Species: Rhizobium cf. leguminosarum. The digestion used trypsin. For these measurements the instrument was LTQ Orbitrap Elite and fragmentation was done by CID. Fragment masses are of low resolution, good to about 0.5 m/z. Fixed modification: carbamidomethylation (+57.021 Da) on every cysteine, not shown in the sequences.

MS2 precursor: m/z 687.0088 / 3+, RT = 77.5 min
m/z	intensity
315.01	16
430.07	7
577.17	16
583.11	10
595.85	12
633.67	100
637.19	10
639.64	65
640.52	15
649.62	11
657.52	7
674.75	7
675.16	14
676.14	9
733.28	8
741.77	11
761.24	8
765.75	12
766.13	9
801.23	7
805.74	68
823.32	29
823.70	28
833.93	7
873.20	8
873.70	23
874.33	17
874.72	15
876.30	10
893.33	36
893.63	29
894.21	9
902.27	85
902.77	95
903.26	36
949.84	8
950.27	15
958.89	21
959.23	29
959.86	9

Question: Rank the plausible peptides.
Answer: AALGTDEKPNWDALFDPAK
Confidence: near certain, 99%
Runners-up: none found

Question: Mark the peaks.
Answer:
y3 315.01
y4 430.07
y5 577.17
y7 761.24
y8 876.30
y11^2 637.19
y13^2 765.75
y14^2 823.32
y15^2 874.33
y16^2 902.77
y17^2 959.23
y17^3 639.64
b14^2 741.77
b16^2 873.20
y16-H2O^2 893.63
y17-H2O^2 949.84
y15^3 or b11-H2O^2 583.11